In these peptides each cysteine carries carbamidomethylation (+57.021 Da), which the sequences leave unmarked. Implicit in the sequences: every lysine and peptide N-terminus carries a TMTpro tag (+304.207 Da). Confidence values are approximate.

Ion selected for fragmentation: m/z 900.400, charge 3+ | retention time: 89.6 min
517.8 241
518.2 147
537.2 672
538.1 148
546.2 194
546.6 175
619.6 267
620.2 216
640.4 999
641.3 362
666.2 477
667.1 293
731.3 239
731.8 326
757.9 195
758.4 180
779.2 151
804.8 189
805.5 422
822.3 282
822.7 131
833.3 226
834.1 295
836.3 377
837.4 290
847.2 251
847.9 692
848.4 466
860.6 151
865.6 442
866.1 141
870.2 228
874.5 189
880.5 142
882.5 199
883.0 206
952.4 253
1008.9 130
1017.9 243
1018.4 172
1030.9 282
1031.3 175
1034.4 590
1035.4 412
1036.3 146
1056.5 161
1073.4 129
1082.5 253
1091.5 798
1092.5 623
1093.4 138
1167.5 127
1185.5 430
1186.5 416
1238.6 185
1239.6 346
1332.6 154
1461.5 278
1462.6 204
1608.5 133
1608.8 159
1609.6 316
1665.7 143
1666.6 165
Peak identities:
- y4+, 537.2
- y5+ +E, 666.2
- y6+ +L, 779.2
- y7+ +G, 836.3
- y9+ +PT, 1034.4
- y9++, 517.8
- y10+ +G, 1091.5
- y10++, 546.2
- y11+ +F, 1238.6
- y11++, 619.6
- y13++ +FE, 757.9
- y14++ +E, 822.3
- y18++, 1030.9
- b3+ +N(deam)GY, 640.4
- b7+, 1056.5
- b8+ +E, 1185.5
- b9+ +F, 1332.6
- b10+ +E, 1461.5
- b10++, 731.8
- b11+ +F, 1608.8
- b11++, 804.8
- b12+ +G, 1665.7
- b12++, 833.3
- b17++, 1082.5
- b8-H2O+, 1167.5
- y4+ M+1, 538.1
- b3+ M+1, 641.3
- y9+ M+1, 1035.4
- y10+ M+1, 1092.5
- b10+ M+1, 1462.6
- b12+ M+1, 1666.6
Leading candidate: N(deam)GYPDGFEFEFGPTGLESCDR
How sure: probable
Chemical formula: C113[13C]7H168N26[15N]2O41S
Cleavages seen: 11 of 20
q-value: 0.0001
Protein match: ABC transport protein BldKB (KY5_5222c, A0A291QEL2)
Protein positions: 283-303
Order not fixed by the main ion series: N1-Y3, P4-F7, P13-T14, S18-R21

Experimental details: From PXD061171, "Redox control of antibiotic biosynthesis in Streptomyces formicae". Taxonomy: Streptomyces formicae. Recorded for this sample: material: whole-cell biomass; medium: SFM agar; time: 5 days growth. The proteins were cleaved with trypsin. Fragmentation: CID; instrument: Orbitrap Eclipse. Fragments were measured at unit resolution, so match them within 0.5 m/z.